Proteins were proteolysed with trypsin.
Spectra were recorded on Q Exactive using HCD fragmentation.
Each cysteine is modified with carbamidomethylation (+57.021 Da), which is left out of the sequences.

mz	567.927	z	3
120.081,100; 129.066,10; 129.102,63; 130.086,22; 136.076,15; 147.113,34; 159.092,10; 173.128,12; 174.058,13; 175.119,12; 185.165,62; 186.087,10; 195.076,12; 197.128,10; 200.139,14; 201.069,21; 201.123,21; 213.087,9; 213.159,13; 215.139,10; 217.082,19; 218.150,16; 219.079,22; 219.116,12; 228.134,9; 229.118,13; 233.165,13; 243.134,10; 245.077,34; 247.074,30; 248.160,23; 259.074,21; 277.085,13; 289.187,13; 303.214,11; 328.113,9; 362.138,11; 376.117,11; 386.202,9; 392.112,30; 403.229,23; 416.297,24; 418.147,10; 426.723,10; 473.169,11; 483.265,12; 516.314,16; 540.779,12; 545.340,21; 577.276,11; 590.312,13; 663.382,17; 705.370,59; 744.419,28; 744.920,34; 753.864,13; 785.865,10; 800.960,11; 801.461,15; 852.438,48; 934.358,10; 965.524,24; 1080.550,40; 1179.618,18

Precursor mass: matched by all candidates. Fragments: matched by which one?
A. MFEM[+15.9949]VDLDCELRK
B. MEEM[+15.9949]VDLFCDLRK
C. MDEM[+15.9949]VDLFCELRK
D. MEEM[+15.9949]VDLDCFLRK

Best fit: C
Series b and y, matched ions: 6 for A, 4 for B, 16 for C and 4 for D.

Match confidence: 99%
Annotation:
mz,ion
120.081,imm(F)
129.102,y_1-H2O
130.086,y_1-NH3
147.113,y_1
200.139,y_3-NH3++
201.123,internal DL-CO
215.139,internal EL-CO
217.082,internal DE-CO
219.079,a_2
229.118,internal DL
243.134,internal EL
245.077,internal DE
247.074,b_2
259.074,internal EM[+15.9949]-H2O
277.085,internal EM[+15.9949]
303.214,y_2
362.138,internal M[+15.9949]VD
376.117,b_3
392.112,internal DEM[+15.9949]
416.297,y_3
426.723,y_6++
483.265,y_7++
540.779,y_8++
545.340,y_4
590.312,y_9++
705.370,y_5
753.864,y_12-CH4SO++
785.865,y_12++
852.438,y_6
965.524,y_7
1080.550,y_8
1179.618,y_9